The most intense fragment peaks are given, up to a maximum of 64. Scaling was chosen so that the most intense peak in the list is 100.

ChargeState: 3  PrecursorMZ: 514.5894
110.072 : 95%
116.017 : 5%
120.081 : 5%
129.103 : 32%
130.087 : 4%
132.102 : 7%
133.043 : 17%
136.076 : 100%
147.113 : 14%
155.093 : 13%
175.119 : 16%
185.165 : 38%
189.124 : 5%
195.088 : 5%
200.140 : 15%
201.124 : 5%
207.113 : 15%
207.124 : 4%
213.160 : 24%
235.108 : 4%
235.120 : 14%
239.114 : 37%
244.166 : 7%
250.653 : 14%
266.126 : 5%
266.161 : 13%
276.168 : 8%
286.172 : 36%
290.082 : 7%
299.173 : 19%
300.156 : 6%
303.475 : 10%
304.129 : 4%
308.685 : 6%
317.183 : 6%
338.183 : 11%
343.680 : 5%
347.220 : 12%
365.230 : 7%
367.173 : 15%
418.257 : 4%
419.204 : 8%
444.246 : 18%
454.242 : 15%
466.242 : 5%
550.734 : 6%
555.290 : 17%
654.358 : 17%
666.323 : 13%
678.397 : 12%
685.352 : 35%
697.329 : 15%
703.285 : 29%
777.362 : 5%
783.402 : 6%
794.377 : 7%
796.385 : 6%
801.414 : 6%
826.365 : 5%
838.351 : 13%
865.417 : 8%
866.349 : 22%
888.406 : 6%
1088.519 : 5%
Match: HKVYAC(cam)EVTHQGL - firm, 99%
Modifications: carbamidomethylation on C6; Calculated mass: 1540.7456 Da; Intensity explained: 40%; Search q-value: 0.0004; Termini: one end was not made by the enzyme
Identified fragments: 110.072: immonium H | 132.102: y1 | 133.043: immonium C(cam) | 136.076: immonium Y | 189.124: y2 | 266.161: b2 | 299.173: y3-H2O | 300.156: y3-NH3 | 317.183: y3 | 338.183: int(VTH) | 347.220: b3-H2O | 365.230: b3 | 367.173: int(THQ) | 454.242: y4 | 466.242: int(VTHQ) | 555.290: y5 | 654.358: y6 | 783.402: y7 | 888.406: b7 | 1088.519: b9

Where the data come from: Derived from Homo sapiens. The sample: material: sputum. The enzyme used for digestion was trypsin. These spectra were measured on Q Exactive HF.